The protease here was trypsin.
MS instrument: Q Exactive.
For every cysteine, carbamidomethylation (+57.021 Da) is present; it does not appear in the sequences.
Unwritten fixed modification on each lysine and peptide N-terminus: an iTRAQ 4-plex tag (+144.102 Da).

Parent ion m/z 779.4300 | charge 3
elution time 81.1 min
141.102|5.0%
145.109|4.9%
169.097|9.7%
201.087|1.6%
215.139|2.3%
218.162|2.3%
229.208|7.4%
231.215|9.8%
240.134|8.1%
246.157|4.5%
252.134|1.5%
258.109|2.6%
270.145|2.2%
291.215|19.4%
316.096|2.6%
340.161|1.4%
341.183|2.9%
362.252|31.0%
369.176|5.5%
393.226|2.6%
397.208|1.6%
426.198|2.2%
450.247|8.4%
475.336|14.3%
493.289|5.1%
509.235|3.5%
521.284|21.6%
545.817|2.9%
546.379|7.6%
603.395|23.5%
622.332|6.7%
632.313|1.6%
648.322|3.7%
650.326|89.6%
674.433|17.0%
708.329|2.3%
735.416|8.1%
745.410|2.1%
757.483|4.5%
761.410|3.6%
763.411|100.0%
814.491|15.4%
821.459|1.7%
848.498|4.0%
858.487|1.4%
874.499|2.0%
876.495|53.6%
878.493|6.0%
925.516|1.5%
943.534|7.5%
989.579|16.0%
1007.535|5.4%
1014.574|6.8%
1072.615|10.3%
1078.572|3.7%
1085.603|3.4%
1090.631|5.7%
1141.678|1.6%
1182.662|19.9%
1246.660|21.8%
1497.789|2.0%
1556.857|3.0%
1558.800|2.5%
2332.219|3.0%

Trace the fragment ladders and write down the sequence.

Precursor: m/z 779.4300; charge: 3+; neutral mass: 2335.268 Da.

y ions: C-terminus first, starting mass water plus a proton (19.018):
y1 291.215: +272.197 = K(+144.10)
y2 362.252: +71.037 = A
y3 475.336: +113.084 = L/I
y4 546.379: +71.043 = A
y5 603.395: +57.016 = G
y6 674.433: +71.038 = A
y8 878.493: +204.060 = a gap that fits G + M(+15.99) (order open)
y9 1007.535: +129.042 = E
y10 1078.572: +71.037 = A
y12 1246.660: +168.088 = a gap that fits A + P (order open)
Remaining mass between the last y ion and MH+: 1089.62 = an unassigned stretch

The b series is read from the N-terminus and starts from a proton (1.007):
b1 246.157: +245.150 = T with the terminal +144.10
b2 393.226: +147.069 = F
b3 450.247: +57.021 = G
b4 521.284: +71.037 = A
b5 650.326: +129.042 = E
b6 763.411: +113.085 = L/I
b7 876.495: +113.084 = L/I
b8 989.579: +113.084 = L/I
b9 1090.631: +101.052 = T

Together the steps give TFGAELLLT{168.088}AE{204.060}AGALAK, with each open stretch written as its mass. Any L could be I.

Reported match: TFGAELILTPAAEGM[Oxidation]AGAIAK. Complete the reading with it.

168.088 = PA (calculated 168.090)
204.060 = GM[Oxidation] (calculated 204.057)
Calculated mass 2335.270 Da; observed 2335.268 Da.

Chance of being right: 0.99
Annotated peaks:
b6+	763.411
b5+	650.326
b7+	876.495
y2+	362.252
y5+	603.395
y12+	1246.660
b4+	521.284
y12-CH4SO+	1182.662
y1+	291.215
y6+	674.433
b8+	989.579
y8-CH4SO+	814.491
y3+	475.336
b9-H2O+	1072.615
int. PA	169.097
b3+	450.247
int. PAA	240.134
a6+	735.416
y4+	546.379
y9-CH4SO+	943.534
y10-CH4SO+	1014.574
a5+	622.332
y8+	878.493
b9+	1090.631
int. PAAE	369.176
y9+	1007.535
a4+	493.289
int. PA-CO	141.102
intact tag	145.109
b1+	246.157
a7+	848.498
y10+	1078.572
y11-CH4SO+	1085.603
y15-NH3+	1556.857
int. TPAA	341.183
b2+	393.226
int. GAE	258.109
a1+	218.162
int. LT	215.139
int. TPA	270.145
int. PAAEG	426.198
b5-H2O+	632.313
int. AE	201.087
int. TPA-H2O	252.134
b7-H2O+	858.487